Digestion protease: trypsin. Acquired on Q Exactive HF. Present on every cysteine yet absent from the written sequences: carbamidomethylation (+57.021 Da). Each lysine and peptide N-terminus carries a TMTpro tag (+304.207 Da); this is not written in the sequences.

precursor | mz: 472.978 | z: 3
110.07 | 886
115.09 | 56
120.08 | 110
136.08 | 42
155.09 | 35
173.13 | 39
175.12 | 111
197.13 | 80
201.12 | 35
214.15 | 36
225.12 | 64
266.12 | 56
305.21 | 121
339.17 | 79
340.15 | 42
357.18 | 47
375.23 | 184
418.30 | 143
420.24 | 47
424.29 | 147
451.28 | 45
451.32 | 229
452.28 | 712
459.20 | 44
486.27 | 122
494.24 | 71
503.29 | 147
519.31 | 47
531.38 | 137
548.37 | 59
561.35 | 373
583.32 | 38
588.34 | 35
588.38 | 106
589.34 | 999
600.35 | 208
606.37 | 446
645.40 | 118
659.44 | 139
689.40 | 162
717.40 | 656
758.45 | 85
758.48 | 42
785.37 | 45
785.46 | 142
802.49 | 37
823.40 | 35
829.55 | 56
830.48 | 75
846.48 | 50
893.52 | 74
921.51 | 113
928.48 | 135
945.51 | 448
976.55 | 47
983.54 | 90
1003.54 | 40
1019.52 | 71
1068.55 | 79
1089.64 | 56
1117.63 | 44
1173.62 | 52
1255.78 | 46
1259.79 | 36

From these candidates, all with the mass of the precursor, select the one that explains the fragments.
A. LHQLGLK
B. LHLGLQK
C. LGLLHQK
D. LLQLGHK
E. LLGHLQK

LLQLGHK, option D. b and y ions matched: 2 for A, 2 for B, 2 for C, 8 for D and 3 for E.

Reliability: 99%
Annotation:
* 451.32 = y(1)
* 588.38 = y(2)
* 645.40 = y(3)
* 758.48 = y(4)
* 418.30 = b(1)
* 531.38 = b(2)
* 659.44 = b(3)
* 829.55 = b(5)
* 110.07 = Imm-H
* 305.21 = tag ion